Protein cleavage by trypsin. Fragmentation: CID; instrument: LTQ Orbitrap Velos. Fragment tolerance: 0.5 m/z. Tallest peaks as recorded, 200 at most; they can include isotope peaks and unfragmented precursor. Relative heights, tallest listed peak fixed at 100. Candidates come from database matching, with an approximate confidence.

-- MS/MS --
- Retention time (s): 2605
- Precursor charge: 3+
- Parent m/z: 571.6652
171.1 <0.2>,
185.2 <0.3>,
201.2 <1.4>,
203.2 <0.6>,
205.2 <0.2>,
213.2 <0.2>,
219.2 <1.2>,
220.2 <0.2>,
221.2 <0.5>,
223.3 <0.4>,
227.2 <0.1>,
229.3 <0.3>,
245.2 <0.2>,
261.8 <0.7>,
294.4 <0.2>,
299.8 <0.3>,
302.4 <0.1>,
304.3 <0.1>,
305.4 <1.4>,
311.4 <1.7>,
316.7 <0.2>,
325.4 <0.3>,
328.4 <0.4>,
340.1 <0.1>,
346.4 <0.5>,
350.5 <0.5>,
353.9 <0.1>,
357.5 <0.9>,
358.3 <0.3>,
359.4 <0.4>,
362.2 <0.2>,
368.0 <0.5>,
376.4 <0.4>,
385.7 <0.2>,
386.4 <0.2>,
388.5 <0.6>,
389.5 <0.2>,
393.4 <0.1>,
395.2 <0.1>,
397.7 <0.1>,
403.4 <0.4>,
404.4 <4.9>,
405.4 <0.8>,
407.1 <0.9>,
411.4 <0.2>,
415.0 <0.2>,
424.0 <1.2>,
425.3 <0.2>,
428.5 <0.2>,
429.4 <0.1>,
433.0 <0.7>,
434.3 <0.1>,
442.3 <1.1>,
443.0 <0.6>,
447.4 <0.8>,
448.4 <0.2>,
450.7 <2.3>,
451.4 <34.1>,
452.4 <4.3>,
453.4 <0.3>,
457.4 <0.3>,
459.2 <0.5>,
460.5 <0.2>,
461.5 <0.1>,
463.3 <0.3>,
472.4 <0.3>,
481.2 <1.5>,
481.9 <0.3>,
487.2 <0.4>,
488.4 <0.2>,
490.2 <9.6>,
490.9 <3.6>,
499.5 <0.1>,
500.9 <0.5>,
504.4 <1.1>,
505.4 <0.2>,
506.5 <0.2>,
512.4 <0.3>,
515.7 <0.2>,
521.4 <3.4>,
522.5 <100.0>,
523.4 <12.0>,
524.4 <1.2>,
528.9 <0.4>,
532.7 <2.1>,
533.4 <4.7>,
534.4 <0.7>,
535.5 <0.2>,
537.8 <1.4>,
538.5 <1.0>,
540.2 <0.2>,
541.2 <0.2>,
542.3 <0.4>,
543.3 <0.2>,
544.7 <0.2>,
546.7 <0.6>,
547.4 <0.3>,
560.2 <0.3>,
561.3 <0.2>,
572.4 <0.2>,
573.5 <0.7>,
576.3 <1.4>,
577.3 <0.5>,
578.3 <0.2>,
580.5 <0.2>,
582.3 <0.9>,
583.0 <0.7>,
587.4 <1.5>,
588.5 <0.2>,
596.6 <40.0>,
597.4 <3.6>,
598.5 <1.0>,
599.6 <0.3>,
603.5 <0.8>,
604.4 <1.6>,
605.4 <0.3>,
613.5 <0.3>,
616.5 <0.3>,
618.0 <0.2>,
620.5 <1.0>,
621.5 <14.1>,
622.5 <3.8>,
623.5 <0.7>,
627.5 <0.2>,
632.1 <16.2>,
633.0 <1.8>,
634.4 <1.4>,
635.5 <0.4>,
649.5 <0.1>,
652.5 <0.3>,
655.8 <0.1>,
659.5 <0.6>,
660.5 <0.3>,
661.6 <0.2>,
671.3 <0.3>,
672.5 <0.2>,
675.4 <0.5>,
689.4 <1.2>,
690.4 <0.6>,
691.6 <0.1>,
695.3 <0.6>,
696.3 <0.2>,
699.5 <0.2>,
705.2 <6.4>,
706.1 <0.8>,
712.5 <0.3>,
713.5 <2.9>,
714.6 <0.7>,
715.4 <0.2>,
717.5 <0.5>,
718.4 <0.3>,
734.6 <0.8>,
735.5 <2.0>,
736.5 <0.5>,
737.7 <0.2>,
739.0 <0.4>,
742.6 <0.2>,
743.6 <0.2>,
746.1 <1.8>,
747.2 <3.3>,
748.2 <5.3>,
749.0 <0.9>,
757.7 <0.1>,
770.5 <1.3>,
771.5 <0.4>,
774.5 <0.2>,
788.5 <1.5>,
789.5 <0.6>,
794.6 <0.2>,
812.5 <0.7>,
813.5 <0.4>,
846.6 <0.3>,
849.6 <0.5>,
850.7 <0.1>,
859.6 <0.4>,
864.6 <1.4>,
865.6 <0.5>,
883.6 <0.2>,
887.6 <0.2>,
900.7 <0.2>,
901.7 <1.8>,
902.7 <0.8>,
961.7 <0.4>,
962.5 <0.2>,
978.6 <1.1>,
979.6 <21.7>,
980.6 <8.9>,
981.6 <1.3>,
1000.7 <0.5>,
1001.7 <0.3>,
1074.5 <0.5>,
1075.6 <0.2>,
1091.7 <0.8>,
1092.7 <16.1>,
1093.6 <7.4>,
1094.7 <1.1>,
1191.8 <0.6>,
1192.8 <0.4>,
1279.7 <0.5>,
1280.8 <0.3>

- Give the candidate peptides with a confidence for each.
  [iTRAQ8plex]-VETTEDLVAK[iTRAQ8plex], confident

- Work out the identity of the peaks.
  522.5 is y2+, 596.6 is b8++, 451.4 is y1+, 979.6 is b6+, 632.1 is b9++, 1092.7 is b7+, 621.5 is y3+, 523.4 is y2+ isotope, 490.2 is y6++ or b6++, 980.6 is b6+ isotope, 1093.6 is b7+ isotope, 404.4 is b1+, 533.4 is b2+, 452.4 is y1+ isotope, 622.5 is y3+ isotope, 735.5 is b4+, 405.4 is b1+ isotope, 534.4 is b2+ isotope, 736.5 is b4+ isotope

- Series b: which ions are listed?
  b1, b2, b4, b6, b7, b8 and b9.